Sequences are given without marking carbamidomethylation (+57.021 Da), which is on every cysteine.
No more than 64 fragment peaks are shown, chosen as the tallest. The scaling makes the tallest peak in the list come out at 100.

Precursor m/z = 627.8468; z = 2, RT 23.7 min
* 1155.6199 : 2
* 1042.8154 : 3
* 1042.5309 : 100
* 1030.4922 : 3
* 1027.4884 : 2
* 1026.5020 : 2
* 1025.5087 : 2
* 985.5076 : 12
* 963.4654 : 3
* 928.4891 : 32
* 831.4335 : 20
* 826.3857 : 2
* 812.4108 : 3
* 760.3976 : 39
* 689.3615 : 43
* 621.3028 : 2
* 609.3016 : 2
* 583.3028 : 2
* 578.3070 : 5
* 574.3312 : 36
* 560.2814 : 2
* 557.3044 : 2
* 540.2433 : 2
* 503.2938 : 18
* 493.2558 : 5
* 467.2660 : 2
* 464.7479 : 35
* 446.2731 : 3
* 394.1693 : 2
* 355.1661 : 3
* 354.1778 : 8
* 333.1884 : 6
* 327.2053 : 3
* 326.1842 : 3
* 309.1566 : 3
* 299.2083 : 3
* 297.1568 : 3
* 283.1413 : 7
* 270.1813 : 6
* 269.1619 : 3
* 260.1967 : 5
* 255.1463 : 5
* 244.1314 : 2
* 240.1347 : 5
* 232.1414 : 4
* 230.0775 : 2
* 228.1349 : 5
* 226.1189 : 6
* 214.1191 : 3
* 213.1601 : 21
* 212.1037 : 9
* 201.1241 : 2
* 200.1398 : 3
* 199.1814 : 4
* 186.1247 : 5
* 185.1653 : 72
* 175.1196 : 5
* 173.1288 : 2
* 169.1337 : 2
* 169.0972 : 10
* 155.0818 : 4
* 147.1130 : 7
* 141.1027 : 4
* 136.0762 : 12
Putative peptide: VLGGPAADAGLTGR [99%]
Modifications: none | Molecular formula: C53H91N17O18 | Calculated mass: 1253.6728 Da | Precursor mass error: +5.0 ppm | Cleavages seen: 13 of 13 | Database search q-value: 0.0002 | Stretches of unproven order: none
Ion assignments: 141.1027 internal-PA-CO, 155.0818 internal-GP, 169.0972 internal-PA, 175.1196 y1+, 185.1653 a2+, 212.1037 internal-GGP, 213.1601 b2+, 226.1189 internal-GPA, 228.1349 internal-LGG, 232.1414 y2+, 240.1347 internal-PAA, 270.1813 b3+, 283.1413 internal-GGPA, 297.1568 internal-GPAA, 299.2083 a4+, 327.2053 b4+, 333.1884 y3+, 446.2731 y4+, 464.7479 y10++, 493.2558 y11++, 503.2938 y5+, 557.3044 y6-NH3+, 574.3312 y6+, 578.3070 y13++, 689.3615 y7+, 760.3976 y8+, 831.4335 y9+, 928.4891 y10+, 985.5076 y11+, 1025.5087 y12-NH3+, 1042.5309 y12+, 1155.6199 y13+

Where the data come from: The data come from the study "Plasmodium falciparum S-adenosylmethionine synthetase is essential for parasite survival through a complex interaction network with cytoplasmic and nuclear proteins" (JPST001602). Sample details: organism: Plasmodium falciparum; strain: NF54; extract: streptavidin pull-down of biotinylated proteins; method: nanoLC-MS/MS Orbitrap Exploris 480 DDA positive mode. Proteolytic enzyme: trypsin. How were the ions fragmented? By HCD.